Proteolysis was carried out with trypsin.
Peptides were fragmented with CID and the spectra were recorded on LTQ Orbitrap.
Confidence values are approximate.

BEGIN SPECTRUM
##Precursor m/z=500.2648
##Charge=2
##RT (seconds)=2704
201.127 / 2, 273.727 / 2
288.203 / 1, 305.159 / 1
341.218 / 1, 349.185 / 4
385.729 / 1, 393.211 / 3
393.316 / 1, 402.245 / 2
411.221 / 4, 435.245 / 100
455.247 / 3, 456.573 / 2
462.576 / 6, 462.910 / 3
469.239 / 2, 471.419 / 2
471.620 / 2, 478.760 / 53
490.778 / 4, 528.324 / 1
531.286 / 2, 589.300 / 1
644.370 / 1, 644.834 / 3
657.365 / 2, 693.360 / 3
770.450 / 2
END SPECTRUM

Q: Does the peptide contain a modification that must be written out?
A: Yes, it has carbamylation on the N-terminus.

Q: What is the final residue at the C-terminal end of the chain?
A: Arginine, i.e. R.

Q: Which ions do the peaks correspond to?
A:
288.203  y2
402.245  y3
435.245  y7^2
469.239  b4
531.286  y4
644.370  y5

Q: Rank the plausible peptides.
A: (+43.01)-SPQLENLR
Confidence: good
Also possible: none found

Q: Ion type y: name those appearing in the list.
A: y2, y3, y4, y5 and y7.

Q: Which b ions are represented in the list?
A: b4.

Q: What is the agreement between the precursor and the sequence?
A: The expected m/z is 500.2645, making the error +0.5 ppm.

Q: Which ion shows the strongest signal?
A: m/z 435.245 is assigned as y7^2, that is, the last 7 residues (PQLENLR), charge 2+.